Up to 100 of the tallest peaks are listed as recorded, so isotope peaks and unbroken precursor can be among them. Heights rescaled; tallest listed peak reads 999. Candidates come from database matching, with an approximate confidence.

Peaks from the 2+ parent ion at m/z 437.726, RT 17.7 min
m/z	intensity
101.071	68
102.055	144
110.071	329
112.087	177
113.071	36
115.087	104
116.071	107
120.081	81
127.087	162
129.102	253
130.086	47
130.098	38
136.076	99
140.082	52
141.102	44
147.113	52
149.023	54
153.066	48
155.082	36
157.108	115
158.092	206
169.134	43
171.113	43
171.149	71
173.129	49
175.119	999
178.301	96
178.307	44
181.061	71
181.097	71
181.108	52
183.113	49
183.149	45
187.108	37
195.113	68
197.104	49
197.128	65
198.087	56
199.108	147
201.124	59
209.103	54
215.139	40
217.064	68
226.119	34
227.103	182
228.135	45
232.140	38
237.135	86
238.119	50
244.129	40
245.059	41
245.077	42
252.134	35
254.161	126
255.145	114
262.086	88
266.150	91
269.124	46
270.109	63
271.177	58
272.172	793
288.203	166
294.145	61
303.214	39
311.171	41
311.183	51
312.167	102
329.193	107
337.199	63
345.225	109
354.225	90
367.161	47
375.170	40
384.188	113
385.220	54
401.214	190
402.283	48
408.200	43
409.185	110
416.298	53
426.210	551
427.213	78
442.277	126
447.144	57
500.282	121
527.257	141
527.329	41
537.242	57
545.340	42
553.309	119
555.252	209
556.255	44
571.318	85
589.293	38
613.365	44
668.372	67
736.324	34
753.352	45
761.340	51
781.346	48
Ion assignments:
175.119 y1
401.214 y3
500.282 y4
613.365 y5
262.086 b2
375.170 b3
157.108 y1-H2O
158.092 y1-NH3
384.188 y3-NH3
198.087 b2-CH4SO
245.059 b2-NH3
311.171 b3-CH4SO
102.055 imm. E
112.087 imm. R-NH3
Top hit: M[Oxidation]NIVPER
Conf.: probable, 90%
Modifications: oxidation on M1
Elemental formula: C36H63N11O12S
Calculated monoisotopic mass: 873.4378 Da
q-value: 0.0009
Neutral mass: 873.437 Da
Residues whose order the peaks leave open: M1-N2, P5-E6

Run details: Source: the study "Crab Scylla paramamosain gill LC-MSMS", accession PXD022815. The sample material stems from Scylla paramamosain. The proteins had been digested by trypsin. Data were collected with HCD fragmentation on Orbitrap Fusion Lumos.